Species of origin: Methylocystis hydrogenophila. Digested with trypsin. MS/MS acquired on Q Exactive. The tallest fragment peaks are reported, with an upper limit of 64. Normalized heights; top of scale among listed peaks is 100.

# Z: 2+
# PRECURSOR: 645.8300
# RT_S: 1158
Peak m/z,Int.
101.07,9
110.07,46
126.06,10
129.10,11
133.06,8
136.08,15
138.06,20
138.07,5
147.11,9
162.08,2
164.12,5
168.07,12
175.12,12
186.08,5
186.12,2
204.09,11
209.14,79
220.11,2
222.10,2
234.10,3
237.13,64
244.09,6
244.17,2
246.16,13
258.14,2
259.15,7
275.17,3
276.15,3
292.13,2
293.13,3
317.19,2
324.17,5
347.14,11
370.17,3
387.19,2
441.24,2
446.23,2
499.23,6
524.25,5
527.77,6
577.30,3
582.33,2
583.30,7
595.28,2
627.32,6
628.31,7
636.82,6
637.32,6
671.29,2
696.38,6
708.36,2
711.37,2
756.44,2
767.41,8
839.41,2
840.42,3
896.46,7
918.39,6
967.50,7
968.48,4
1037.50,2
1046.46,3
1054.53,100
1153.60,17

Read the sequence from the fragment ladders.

The precursor at m/z 645.8300, charge 2+, has a neutral mass of 1289.645 Da.

Starting from water plus a proton (19.018), the y series reads from the C-terminus:
y1 175.12: +156.10 = R
y2 246.16: +71.04 = A
y4 446.23: +200.07 = a gap, perhaps A + E
y5 583.30: +137.07 = H
y6 696.38: +113.08 = L/I
y7 767.41: +71.03 = A
y8 896.46: +129.05 = E
y9 967.50: +71.04 = A
y10 1054.53: +87.03 = S
y11 1153.60: +99.07 = V
What remains between the final y ion and the whole peptide (MH+)? 137.05 = H

Series: b; read from: N-terminus; start: a proton (1.007):
b2 237.13: +236.12 = a gap, perhaps H + V
b3 324.17: +87.04 = S
b5 524.25: +200.08 = a gap, perhaps A + E
b6 595.28: +71.03 = A
b7 708.36: +113.08 = L/I

Combined: HVSAEALH[200.07 Da]AR. These steps give only the mass of each gap. Mass does not tell L from I, so L stands for either.

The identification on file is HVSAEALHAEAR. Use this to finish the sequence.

200.07: AE, 200.080 by calculation
Calculated mass 1289.648 Da; observed 1289.645 Da.

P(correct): 99%
Identified fragments:
110.07 → Imm-H
175.12 → y1+
209.14 → a2+
237.13 → b2+
246.16 → y2+
258.14 → internal VSA
324.17 → b3+
446.23 → y4+
524.25 → b5+
527.77 → y10++
577.30 → y11++
583.30 → y5+
595.28 → b6+
636.82 → precursor-H2O++
637.32 → precursor-NH3++
696.38 → y6+
708.36 → b7+
767.41 → y7+
896.46 → y8+
967.50 → y9+
1037.50 → y10-NH3+
1054.53 → y10+
1153.60 → y11+